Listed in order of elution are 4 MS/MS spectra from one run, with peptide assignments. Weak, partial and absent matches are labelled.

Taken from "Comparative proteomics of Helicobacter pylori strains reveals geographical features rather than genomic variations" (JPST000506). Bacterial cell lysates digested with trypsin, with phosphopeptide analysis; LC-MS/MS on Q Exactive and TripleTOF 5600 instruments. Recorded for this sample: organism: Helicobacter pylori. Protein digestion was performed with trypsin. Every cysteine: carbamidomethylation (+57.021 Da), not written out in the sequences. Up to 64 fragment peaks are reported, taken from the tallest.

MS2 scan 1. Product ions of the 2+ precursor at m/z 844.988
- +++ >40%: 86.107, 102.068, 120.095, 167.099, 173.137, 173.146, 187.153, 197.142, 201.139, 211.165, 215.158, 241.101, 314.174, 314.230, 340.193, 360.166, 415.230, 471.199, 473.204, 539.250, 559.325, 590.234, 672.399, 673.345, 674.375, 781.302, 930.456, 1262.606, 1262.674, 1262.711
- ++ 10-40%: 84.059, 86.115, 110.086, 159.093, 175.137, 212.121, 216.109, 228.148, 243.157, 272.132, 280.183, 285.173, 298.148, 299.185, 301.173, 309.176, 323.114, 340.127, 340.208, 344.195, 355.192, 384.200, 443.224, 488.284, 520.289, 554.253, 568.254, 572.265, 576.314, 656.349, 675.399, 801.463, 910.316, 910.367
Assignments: none
Putative peptide: none found

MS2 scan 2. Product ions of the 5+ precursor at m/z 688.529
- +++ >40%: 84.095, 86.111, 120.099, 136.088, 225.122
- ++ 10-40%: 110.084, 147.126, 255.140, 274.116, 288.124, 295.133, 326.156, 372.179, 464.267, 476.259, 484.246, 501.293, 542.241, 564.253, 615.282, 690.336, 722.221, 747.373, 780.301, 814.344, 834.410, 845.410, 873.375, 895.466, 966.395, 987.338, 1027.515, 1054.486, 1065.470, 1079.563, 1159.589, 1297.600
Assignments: none
Putative peptide: unknown

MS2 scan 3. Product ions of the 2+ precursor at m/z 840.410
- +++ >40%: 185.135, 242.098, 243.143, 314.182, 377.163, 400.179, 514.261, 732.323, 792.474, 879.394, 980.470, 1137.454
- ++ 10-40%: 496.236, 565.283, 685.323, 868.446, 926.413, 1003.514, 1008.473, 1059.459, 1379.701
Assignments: none
Putative peptide: no peptide assigned

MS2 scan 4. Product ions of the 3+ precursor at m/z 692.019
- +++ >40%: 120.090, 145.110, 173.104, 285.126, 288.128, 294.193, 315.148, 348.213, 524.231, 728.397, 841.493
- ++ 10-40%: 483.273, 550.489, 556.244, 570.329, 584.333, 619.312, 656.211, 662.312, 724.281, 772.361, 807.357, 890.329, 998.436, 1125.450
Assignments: none
Putative peptide: none found